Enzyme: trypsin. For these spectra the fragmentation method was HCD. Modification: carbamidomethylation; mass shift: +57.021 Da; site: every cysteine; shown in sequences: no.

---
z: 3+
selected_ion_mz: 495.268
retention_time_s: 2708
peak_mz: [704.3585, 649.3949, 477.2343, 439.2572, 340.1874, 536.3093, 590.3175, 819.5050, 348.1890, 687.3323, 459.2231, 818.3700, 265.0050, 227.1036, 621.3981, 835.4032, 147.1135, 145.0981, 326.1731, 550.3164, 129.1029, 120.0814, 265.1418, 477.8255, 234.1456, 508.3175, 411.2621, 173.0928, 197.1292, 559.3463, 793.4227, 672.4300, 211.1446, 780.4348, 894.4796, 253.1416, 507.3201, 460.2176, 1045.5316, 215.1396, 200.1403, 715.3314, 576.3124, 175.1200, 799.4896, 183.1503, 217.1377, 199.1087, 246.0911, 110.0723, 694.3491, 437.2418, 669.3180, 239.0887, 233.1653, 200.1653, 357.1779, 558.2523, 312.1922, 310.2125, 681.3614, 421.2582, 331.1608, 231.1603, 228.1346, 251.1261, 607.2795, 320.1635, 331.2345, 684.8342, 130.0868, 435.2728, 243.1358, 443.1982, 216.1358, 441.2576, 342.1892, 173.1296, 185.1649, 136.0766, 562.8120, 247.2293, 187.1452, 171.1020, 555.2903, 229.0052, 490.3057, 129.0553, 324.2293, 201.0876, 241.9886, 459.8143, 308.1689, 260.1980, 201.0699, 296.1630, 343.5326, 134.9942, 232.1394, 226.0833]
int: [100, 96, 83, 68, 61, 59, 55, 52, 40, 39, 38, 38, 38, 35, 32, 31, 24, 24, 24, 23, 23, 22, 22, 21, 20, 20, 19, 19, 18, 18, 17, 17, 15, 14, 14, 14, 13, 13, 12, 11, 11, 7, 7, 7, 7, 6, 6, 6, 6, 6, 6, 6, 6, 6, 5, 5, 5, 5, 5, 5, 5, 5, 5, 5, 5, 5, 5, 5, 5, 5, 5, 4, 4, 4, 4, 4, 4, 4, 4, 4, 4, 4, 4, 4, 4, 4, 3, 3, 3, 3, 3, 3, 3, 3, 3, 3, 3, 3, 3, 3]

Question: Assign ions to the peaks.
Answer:
147.1135,y1 +K
234.1456,y2 +S
348.1890,y3 +N
477.2343,y4 +E
590.3175,y5 +L
704.3585,y6 +N
835.4032,y7 +M
1045.5316,y9 +PL
197.1292,b2 +VP
326.1731,b3 +E
439.2572,b4 +L
536.3093,b5 +P
649.3949,b6 +L
780.4348,b7 +M
894.4796,b8 +N
129.1029,y1-18
130.0868,y1-17
216.1358,y2-18
331.1608,y3-17
459.2231,y4-18
687.3323,y6-17
818.3700,y7-17
411.2621,a4
508.3175,a5
621.3981,a6
183.1503,internal-LP-28
199.1087,internal-PE-28
200.1403,internal-NL-28
211.1446,internal-LP
215.1396,internal-EL-28
227.1036,internal-PE
228.1346,internal-NL
243.1358,internal-EL
246.0911,internal-MN
324.2293,internal-LPL
340.1874,internal-PEL
342.1892,internal-PLM
357.1779,internal-NLE
437.2418,internal-PELP

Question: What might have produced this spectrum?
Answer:
- VPELPLMNLENSK [secure, 98%]